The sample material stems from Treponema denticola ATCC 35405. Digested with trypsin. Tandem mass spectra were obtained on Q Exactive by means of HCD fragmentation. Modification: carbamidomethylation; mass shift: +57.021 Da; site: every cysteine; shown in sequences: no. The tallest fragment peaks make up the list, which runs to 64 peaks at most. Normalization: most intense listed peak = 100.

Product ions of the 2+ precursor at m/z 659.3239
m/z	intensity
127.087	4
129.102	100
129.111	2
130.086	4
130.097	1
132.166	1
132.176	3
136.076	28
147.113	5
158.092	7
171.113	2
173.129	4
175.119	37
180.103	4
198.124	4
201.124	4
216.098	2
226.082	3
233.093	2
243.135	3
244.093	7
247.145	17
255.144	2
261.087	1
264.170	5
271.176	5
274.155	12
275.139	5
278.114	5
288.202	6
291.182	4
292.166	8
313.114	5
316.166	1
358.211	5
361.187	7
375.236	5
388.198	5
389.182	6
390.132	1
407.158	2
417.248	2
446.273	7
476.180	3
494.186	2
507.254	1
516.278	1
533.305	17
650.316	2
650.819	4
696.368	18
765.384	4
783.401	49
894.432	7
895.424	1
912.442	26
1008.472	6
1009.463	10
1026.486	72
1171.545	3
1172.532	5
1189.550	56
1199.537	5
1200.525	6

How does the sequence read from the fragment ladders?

The precursor m/z of 659.3239 at charge 2+ translates to a neutral mass of 1316.633 Da.

y ladder from the C-terminus, baseline water + proton = 19.018:
y1 175.119: +156.101 = R
y2 288.202: +113.083 = L/I
y3 375.236: +87.034 = S
y4 446.273: +71.037 = A
y5 533.305: +87.032 = S
y6 696.368: +163.063 = Y
y7 783.401: +87.033 = S
y8 912.442: +129.041 = E
y9 1026.486: +114.044 = N
y10 1189.550: +163.064 = Y
What is left from the last y ion to MH+: 128.09 = K

Spectrum assigned to KYNESYSASIR (calc. 1316.636 Da). The masses do not tell L from I, so that choice is not read from the ladders.

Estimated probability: 0.99
Matched peaks:
136.076: Y immonium
158.092: y_1-NH3
173.129: internal SI-CO
175.119: y_1
201.124: internal SI
216.098: internal NE-CO
226.082: internal NE-H2O
244.093: internal NE
264.170: a_2
271.176: y_2-NH3
274.155: b_2-H2O
275.139: b_2-NH3
278.114: internal YN
288.202: y_2
292.166: b_2
358.211: y_3-NH3
375.236: y_3
388.198: b_3-H2O
389.182: b_3-NH3
407.158: internal YNE
446.273: y_4
494.186: internal YNES
516.278: y_5-NH3
533.305: y_5
650.316: precursor-H2O(2+)
650.819: precursor-NH3(2+)
696.368: y_6
765.384: y_7-H2O
783.401: y_7
894.432: y_8-H2O
895.424: y_8-NH3
912.442: y_8
1008.472: y_9-H2O
1009.463: y_9-NH3
1026.486: y_9
1171.545: y_10-H2O
1172.532: y_10-NH3
1189.550: y_10